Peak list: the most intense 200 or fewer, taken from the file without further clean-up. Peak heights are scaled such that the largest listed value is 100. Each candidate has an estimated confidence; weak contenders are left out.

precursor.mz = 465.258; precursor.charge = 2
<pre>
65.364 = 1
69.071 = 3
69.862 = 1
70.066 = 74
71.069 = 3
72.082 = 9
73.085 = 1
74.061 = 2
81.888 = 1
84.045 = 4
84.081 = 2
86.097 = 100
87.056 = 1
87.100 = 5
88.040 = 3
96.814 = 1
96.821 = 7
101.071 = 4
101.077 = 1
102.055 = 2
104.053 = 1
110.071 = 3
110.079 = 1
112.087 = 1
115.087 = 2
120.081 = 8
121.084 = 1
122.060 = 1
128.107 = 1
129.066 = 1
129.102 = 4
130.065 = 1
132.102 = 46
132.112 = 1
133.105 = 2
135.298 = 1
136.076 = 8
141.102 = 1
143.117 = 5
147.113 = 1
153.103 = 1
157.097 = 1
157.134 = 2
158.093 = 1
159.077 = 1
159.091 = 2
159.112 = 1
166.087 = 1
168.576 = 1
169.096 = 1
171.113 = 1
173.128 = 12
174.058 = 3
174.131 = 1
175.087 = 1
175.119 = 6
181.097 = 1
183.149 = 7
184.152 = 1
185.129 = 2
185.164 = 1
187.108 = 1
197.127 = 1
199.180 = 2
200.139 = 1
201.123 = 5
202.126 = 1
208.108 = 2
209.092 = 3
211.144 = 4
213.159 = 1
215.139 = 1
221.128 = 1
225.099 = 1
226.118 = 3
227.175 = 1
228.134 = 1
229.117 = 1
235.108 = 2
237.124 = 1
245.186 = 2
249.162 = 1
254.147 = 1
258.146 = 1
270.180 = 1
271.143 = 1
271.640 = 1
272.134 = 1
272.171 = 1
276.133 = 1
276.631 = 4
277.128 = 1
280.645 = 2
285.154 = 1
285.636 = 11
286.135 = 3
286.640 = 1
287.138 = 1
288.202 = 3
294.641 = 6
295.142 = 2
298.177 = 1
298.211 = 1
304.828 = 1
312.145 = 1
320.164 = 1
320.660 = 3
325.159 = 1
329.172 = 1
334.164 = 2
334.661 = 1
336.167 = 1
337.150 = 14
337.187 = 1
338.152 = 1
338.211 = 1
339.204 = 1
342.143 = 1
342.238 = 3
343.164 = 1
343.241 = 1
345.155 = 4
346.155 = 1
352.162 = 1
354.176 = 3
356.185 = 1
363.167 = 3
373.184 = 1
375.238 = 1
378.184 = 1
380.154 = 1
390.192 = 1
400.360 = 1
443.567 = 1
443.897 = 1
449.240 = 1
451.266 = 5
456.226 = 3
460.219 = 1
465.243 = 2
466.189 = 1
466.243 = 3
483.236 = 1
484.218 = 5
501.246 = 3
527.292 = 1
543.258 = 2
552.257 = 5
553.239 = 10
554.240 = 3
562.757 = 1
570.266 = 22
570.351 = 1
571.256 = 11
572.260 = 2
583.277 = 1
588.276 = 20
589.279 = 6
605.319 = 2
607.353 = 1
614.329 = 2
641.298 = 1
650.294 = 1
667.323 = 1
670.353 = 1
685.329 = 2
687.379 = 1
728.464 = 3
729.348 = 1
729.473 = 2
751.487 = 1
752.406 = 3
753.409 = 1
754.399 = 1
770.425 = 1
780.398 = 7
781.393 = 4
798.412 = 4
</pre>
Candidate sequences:
* QPQFSPLI	99%
Mods: none | Molecular formula: C44H68N10O12 | Intensity explained: 63% | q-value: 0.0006 | Observed mass: 928.501 Da
Fragment assignments: 70.066 = immonium P; 71.069 = immonium P+i; 84.045 = immonium Q-17; 86.097 = immonium L/I; 87.100 = immonium L/I+i; 101.071 = a1; 120.081 = immonium F; 121.084 = immonium F+i; 132.102 = y1; 133.105 = y1+i; 183.149 = internal-PL-28; 184.152 = internal-PL-28+i; 208.108 = b2-18; 209.092 = b2-17; 211.144 = internal-PL; 226.118 = b2; 227.175 = y2-18; 235.108 = internal-FS; 245.186 = y2; 276.133 = internal-QF; 298.177 = internal-SPL; 336.167 = b3-18; 337.150 = b3-17; 338.152 = b3-17+i; 342.238 = y3; 343.241 = y3+i; 345.155 = internal-QFS-18; 346.155 = internal-QFS-18+i; 354.176 = b3; 363.167 = internal-QFS; 373.184 = internal-PQF; 460.219 = internal-PQFS; 483.236 = b4-18; 484.218 = b4-17; 501.246 = b4; 570.266 = b5-18; 571.256 = b5-17; 572.260 = b5-17+i; 588.276 = b5; 589.279 = b5+i; 667.323 = b6-18; 670.353 = internal-PQFSPL; 685.329 = b6; 780.398 = b7-18; 798.412 = b7

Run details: Sample details: organism: Synechococcus; treatment: uninfected. The peptides result from digestion with trypsin. Tandem mass spectra were obtained on Q Exactive by means of HCD fragmentation.